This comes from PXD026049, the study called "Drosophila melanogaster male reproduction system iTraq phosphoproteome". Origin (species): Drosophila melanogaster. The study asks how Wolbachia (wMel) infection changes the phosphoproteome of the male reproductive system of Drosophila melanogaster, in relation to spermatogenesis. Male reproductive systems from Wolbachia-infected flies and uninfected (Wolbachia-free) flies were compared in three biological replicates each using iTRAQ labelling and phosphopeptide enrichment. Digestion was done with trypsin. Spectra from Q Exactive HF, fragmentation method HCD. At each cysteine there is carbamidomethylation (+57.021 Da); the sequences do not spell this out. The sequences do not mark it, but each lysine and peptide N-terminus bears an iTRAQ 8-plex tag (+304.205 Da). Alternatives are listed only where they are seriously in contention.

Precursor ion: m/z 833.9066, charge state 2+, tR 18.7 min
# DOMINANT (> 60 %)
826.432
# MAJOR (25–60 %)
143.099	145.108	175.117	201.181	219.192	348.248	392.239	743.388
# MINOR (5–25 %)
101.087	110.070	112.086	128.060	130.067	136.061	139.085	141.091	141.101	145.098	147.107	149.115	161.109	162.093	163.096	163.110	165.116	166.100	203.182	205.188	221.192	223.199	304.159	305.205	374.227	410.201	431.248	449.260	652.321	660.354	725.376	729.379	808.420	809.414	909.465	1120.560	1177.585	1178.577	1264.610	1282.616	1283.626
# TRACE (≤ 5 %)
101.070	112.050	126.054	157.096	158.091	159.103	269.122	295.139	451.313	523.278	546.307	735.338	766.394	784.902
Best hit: SGPNT[Phospho]PPSQIER (99%)
Theoretical neutral mass: 1665.8030 Da | Mass error: -2.6 ppm | Bond coverage: 8 of 11 | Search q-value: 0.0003 | From protein: GH21622p (Dmel\CG6652, Q9VVD0) | Taxon: Drosophila melanogaster | Neutral mass: 1665.799 Da | Order not fixed by the main ion series: P7-I10
Peak identities: 175.12 y1 +R; 304.16 y2 +E; 729.38 y6; 826.43 y7 +P; 392.24 b1 +S; 449.26 b2 +G; 546.31 b3 +P; 660.35 b4 +N; 158.09 y1-NH3; 808.42 y7-H2O; 809.41 y7-NH3; 909.47 y8-H3PO4; 1120.56 y10-H3PO4; 1177.59 y11-H3PO4; 431.25 b2-H2O; 743.39 b5-H3PO4; 784.90 precursor-H3PO4++; 269.12 int. GPN; 410.20 int. PPSQ; 523.28 int. PPSQI; 652.32 int. PPSQIE; 101.07 imm(Q); 112.09 imm(R-NH3)